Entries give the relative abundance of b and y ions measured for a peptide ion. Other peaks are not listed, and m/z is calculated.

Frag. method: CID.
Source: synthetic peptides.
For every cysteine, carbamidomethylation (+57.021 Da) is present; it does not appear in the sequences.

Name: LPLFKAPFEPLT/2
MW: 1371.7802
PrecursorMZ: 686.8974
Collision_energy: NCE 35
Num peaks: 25
211.14 7 b2
233.15 2 y2
324.23 3 b3
330.20 21 y3
457.78 1 b8(2+)
459.24 2 y4
471.30 7 b4
522.30 5 b9(2+)
570.83 36 b10(2+)
581.83 3 y10(2+)
599.39 16 b5
606.31 3 y5
627.37 100 b11(2+)
630.36 23 y11(2+)
670.43 14 b6
703.37 10 y6
767.48 3 b7
774.40 21 y7
902.50 12 y8
914.55 5 b8
1043.59 72 b9
1049.57 15 y9
1140.65 3 b10
1162.65 13 y10
1253.73 1 b11

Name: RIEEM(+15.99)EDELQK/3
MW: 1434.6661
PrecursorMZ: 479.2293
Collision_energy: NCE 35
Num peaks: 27
147.11 16 y1
259.15 5 y4(2+)
270.19 16 b2
275.17 11 y2
316.67 4 y5(2+)
338.16 61 b5(2+)
381.19 10 y6(2+)
388.26 27 y3
399.24 38 b3
402.68 39 b6(2+)
454.71 38 y7(2+)
460.19 36 b7(2+)
517.30 27 y4
519.23 12 y8(2+)
524.72 18 b8(2+)
528.28 41 b4
581.26 38 b9(2+)
583.75 2 y9(2+)
632.33 62 y5
640.29 2 y10(2+)
645.29 100 b10(2+)
675.31 22 b5
761.37 62 y6
804.36 6 b6
919.38 2 b7
1048.43 16 b8
1161.51 1 b9

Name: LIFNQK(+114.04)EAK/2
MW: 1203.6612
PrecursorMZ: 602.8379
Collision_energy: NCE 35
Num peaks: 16
218.15 6 y2
227.18 11 b2
347.19 4 y3
374.24 4 b3
416.22 1 y6(2+)
488.29 2 b4
489.75 100 y7(2+)
546.30 27 y8(2+)
589.33 11 y4
616.35 3 b5
717.39 10 y5
831.43 24 y6
858.48 4 b6
978.50 60 y7
987.53 9 b7
1058.56 9 b8